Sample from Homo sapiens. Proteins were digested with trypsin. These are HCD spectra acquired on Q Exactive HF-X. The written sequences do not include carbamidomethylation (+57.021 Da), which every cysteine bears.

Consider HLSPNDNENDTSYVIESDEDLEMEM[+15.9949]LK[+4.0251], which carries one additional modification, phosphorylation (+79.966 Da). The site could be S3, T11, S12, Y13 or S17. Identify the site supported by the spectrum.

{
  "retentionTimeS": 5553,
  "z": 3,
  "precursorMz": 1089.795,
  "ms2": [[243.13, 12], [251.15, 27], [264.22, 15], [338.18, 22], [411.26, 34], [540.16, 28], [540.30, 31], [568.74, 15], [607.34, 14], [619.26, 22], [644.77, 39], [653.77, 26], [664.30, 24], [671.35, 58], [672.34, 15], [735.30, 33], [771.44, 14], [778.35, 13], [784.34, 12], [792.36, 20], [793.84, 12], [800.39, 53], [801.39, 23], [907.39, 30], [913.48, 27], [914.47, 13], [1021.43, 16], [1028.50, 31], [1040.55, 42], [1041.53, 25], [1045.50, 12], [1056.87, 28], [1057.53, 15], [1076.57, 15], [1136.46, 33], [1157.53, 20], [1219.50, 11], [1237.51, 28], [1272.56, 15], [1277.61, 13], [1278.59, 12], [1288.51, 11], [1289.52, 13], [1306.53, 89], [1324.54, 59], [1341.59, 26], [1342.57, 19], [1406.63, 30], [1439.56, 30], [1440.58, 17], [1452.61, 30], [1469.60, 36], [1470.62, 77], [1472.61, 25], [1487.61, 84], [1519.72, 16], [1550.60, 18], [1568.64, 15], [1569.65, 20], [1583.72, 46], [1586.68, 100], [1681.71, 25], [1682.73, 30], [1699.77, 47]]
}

Fits S17, not Y13: b13 at 1487.61, b14 at 1586.68 and b15 at 1699.77. The assignment to S17 agrees with b12 at 1324.54, b13 at 1487.61 and b14 at 1586.68, while the assignment to S12 does not. Compatible with b12 at 1324.54, b13 at 1487.61 and b14 at 1586.68: S17. Not compatible: T11. So it is S17: HLSPNDNENDTSYVIES[+79.9663]DEDLEMEM[+15.9949]LK[+4.0251].

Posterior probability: 99%
Peak labels: 243.13 -> IE internal, 251.15 -> b2, 264.22 -> y2, 338.18 -> b3, 411.26 -> y3, 540.30 -> y4, 568.74 -> b10^2+, 607.34 -> y5-64, 619.26 -> b11^2+, 653.77 -> b12-18^2+, 664.30 -> b6, 671.35 -> y5, 735.30 -> b13-18^2+, 778.35 -> b7, 792.36 -> y13-98^2+, 793.84 -> b14^2+, 800.39 -> y6, 907.39 -> b8, 913.48 -> y7, 1021.43 -> b9, 1028.50 -> y8, 1136.46 -> b10, 1157.53 -> y9, 1219.50 -> b11-18, 1237.51 -> b11, 1272.56 -> y10, 1306.53 -> b12-18, 1324.54 -> b12, 1341.59 -> y11-98, 1439.56 -> y11, 1469.60 -> b13-18, 1470.62 -> y12-98, 1487.61 -> b13, 1550.60 -> y12-18, 1569.65 -> b14-17, 1583.72 -> y13-98, 1586.68 -> b14, 1681.71 -> y13, 1682.73 -> b15-17, 1699.77 -> b15